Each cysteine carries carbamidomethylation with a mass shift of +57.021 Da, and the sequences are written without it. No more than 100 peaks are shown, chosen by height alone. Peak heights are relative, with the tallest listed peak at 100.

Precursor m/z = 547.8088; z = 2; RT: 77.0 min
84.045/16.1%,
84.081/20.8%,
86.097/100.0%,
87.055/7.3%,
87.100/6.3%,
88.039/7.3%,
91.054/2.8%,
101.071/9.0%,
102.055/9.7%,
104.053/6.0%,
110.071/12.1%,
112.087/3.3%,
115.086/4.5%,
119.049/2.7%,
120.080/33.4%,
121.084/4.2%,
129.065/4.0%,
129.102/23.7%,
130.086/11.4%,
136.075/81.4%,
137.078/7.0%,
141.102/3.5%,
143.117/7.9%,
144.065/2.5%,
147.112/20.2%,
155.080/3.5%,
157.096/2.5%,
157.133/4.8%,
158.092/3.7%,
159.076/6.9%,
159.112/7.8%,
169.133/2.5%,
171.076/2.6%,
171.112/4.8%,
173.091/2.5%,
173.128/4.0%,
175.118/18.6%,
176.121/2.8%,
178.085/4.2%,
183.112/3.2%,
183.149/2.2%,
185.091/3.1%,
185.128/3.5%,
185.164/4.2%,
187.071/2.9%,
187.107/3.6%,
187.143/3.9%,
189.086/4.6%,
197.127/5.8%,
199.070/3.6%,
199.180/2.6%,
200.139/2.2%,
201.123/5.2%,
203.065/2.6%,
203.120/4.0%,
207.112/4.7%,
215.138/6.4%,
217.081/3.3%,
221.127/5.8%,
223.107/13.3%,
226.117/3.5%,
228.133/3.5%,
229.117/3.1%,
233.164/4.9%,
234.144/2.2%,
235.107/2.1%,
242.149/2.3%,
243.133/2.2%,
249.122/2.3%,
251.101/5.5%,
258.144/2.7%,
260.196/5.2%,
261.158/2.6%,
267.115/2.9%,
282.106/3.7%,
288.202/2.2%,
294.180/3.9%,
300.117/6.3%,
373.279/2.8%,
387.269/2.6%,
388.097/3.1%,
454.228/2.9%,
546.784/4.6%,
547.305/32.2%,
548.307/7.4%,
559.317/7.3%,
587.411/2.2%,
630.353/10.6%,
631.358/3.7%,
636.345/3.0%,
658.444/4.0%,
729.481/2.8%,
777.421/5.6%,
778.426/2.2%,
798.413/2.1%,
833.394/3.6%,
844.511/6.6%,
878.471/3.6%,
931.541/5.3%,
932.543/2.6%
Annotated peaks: 147.112 [y1+], 260.196 [y2+], 373.279 [y3+], 587.411 [y5+], 658.444 [y6+], 729.481 [y7+], 844.511 [y8+], 931.541 [y9+], 251.101 [b2+], 129.102 [y1-H2O+], 130.086 [y1-NH3+], 223.107 [a2+], 84.081 [immonium K-NH3], 86.097 [immonium L/I], 88.039 [immonium D], 136.075 [immonium Y], 87.100 [immonium L/I isotope], 137.078 [immonium Y isotope], 932.543 [y9+ isotope]
Assignment: YSDAATLLIK 0.99
Mods: none
Elemental formula: C50H83N11O16
Theoretical neutral mass: 1093.6019 Da
Precursor error: +1.0 ppm
Matched intensity: 44%
Species: Sparus aurata
Measured neutral mass: 1093.603 Da

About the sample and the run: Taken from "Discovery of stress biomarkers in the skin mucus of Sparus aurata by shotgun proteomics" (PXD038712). Organism: Sparus aurata. Proteins were proteolysed with trypsin. The mass spectrometer used for acquisition was Q Exactive.